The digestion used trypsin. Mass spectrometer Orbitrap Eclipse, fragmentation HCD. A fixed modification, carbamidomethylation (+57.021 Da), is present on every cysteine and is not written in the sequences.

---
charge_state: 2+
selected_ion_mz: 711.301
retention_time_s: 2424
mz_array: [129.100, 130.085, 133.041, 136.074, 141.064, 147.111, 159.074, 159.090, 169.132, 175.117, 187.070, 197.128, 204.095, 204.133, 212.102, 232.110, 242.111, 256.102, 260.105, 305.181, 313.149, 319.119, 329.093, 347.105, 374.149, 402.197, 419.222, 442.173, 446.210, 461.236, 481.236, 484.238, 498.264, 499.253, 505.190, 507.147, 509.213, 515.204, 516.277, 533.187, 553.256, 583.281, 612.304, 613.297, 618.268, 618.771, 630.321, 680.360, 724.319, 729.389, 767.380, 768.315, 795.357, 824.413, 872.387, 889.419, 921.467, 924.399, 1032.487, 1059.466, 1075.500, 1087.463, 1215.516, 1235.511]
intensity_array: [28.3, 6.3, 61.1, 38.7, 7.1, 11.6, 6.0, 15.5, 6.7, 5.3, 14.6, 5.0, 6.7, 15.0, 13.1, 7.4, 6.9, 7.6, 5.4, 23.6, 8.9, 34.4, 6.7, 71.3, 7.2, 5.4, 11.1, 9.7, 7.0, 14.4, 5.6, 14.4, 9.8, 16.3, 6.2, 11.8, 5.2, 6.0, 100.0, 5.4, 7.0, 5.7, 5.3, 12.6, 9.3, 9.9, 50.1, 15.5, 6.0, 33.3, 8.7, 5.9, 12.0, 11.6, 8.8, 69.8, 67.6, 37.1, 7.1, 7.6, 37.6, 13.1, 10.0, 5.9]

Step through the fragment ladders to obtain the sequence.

Precursor m/z = 711.301, charge = 2+, neutral mass = 1420.587 Da.

y ladder as read from the C-terminus, with water plus a proton (19.018) as the base:
y1 147.111: +128.093 = K
y2 204.133: +57.022 = G
y3 305.181: +101.048 = T
y4 419.222: +114.041 = N
y5 516.277: +97.055 = P
y6 630.321: +114.044 = N
y7 729.389: +99.068 = V
y8 889.419: +160.030 = C(+57.02)
y9 1075.500: +186.081 = W
y10 1235.511: +160.011 = C(+57.02)
Mass difference, last y ion to MH+: 186.08 = a gap that may be W, or A + D, or E + G, or S + V (this step gives no order)

b ladder as read from the N-terminus, with a proton (1.007) as the base:
b ion 187.070: +186.063 = a gap that may be W, or A + D, or E + G (this step gives no order)
b ion 347.105: +160.035 = C(+57.02)
b ion 533.187: +186.082 = W

From these steps alone: <186.063>CWCVNPNTGK.

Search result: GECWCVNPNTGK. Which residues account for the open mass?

Gap 186.063 -> GE (186.064)
The peptide's calculated mass is 1420.586 Da.

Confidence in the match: 99%
Fragment matches: 130.085 = y1-NH3 | 133.041 = imm(C(cam)) | 147.111 = y1 | 159.074 = a2 | 159.090 = imm(W) | 187.070 = b2 | 204.133 = y2 | 212.102 = internal-NP | 232.110 = internal-CV-CO | 260.105 = internal-CV | 305.181 = y3 | 313.149 = internal-PNT | 329.093 = b3-H2O | 347.105 = b3 | 374.149 = internal-CVN | 402.197 = y4-NH3 | 419.222 = y4 | 498.264 = y5-H2O | 499.253 = y5-NH3 | 505.190 = a4 | 507.147 = internal-CWC | 516.277 = y5 | 533.187 = b4 | 612.304 = y6-H2O | 613.297 = y6-NH3 | 618.268 = y10^2 | 618.771 = y10^2 13C | 630.321 = y6 | 729.389 = y7 | 872.387 = y8-NH3 | 889.419 = y8 | 1075.500 = y9 | 1235.511 = y10